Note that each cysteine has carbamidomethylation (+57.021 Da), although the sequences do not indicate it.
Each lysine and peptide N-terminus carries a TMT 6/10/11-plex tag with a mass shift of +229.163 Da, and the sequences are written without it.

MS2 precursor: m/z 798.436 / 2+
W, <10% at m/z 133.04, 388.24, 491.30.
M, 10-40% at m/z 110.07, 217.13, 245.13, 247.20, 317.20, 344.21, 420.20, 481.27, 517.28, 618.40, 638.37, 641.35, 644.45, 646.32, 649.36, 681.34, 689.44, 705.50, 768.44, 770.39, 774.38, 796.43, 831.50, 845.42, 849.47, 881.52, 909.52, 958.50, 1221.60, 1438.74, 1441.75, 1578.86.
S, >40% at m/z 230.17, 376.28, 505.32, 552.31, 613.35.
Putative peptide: SAEEQALFDK, 99%
Mods: only the fixed ones; Chemical formula: C65[13C]8H116N14[15N]2O23; Theoretical neutral mass: 1594.8608 Da; Matched intensity: 31%; Protein's organism: Staphylococcus aureus; Peptide ends: one end was not made by the enzyme; Order not shown by the fragments: none
Peaks accounted for:
| m/z | ion |
|---|---|
| 230.17 | whole tag |
| 376.28 | y1 |
| 774.38 | b5 |
| 845.42 | b6 |
| 646.32 | b4 |
| 517.28 | b3 |
| 317.20 | b1 |
| 638.37 | y3 |
| 958.50 | b7 |
| 491.30 | y2 |
| 388.24 | b2 |

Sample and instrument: Organism: Staphylococcus aureus. Digestion was done with trypsin. Mass spectrometer used: Q Exactive.